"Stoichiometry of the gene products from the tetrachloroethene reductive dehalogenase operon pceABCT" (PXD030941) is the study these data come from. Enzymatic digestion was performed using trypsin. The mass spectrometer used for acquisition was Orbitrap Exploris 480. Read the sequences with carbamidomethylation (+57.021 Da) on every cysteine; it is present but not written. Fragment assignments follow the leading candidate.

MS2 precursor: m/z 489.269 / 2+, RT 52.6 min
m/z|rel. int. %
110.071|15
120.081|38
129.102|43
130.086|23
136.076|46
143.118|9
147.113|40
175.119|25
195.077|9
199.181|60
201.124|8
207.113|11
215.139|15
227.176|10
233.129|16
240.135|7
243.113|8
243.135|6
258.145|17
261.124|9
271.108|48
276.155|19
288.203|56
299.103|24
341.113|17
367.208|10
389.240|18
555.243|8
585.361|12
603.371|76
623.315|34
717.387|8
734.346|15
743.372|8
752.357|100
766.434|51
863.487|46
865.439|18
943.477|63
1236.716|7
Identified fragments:
y1: 147.113
y2: 276.155
y3: 389.240
y5: 603.371
y6: 766.434
y7: 863.487
y1-H2O: 129.102
y1-NH3: 130.086
y2-H2O: 258.145
y5-H2O: 585.361
b2-NH3: 195.077
imm Y: 136.076
Top hit: NPYLTLEK (almost certain)
Formula: C45H72N10O14
Explained intensity: 38%
Order not fixed by the main ion series: L4-T5